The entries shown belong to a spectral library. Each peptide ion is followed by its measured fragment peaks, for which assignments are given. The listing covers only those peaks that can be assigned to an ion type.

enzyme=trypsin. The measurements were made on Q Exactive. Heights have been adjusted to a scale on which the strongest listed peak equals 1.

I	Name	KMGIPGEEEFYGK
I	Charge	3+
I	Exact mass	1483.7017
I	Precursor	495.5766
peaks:
- 102.056 (0.746) immonium E;
- 104.053 (0.181) immonium M;
- 120.081 (0.989) immonium F;
- 129.103 (1.000) y1-H2O+;
- 130.087 (0.241) y1-NH3+;
- 136.076 (0.776) immonium Y;
- 147.113 (0.396) y1+;
- 155.082 (0.363) internal PG;
- 186.124 (0.308) y2-H2O+;
- 187.072 (0.155) internal GE;
- 187.108 (0.103) y2-NH3+;
- 189.070 (0.139) internal MG;
- 204.135 (0.852) y2+;
- 241.082 (0.201) internal EE-H2O;
- 249.124 (0.091) y4-NH3++;
- 259.092 (0.175) internal EE;
- 284.124 (0.408) internal PGE;
- 302.153 (0.093) internal MGI;
- 317.165 (0.126) b3+;
- 367.199 (0.632) y3+;
- 402.253 (0.240) a4+;
- 413.168 (0.126) internal PGEE;
- 430.250 (0.511) b4+;
- 514.271 (0.301) y4+;
- 584.323 (0.145) b6+;
- 643.307 (0.177) y5+;
- 772.358 (0.104) y6+
Probability: 99%